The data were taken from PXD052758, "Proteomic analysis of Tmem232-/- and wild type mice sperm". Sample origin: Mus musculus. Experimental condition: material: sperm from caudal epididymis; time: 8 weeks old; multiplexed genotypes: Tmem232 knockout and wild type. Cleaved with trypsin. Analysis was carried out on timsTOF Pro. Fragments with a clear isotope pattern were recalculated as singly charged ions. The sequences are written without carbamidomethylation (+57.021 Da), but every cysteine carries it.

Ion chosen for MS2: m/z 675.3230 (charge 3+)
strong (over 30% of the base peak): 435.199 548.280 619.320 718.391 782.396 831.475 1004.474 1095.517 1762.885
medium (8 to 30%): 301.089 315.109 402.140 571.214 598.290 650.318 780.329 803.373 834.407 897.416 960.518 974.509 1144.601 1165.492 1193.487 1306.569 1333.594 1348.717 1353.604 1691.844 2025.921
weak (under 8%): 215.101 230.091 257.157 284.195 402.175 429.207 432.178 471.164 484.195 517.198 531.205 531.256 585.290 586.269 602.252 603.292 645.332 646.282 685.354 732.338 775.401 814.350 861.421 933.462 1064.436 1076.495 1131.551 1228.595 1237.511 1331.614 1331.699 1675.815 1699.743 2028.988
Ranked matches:
- CTASCLKNEELVALCQK: 99%
Modified residues: only the fixed ones
Precursor error: -3.2 ppm
Explained intensity: 51%
Cleavages seen: 9 of 16
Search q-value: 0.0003
Protein: Beta-defensin 15 (Defb15, Q8R2I5)
Position in protein: 33-49
Organism: Mus musculus
Order not fixed by the main ion series: C1-T2, S4-L6, K7-E9, C15-K17
Assigned peaks: 284.195 -> LVA internal; 315.109 -> b3-H2O; 402.140 -> b4-H2O; 402.175 -> b7-H2O^2; 435.199 -> y3; 531.256 -> y4-NH3; 548.280 -> y4; 619.320 -> y5; 718.391 -> y6; 831.475 -> y7; 960.518 -> y8; 1064.436 -> b9; 1165.492 -> a10; 1193.487 -> b10; 1306.569 -> b11; 1331.699 -> y11; 1691.844 -> y14; 1762.885 -> y15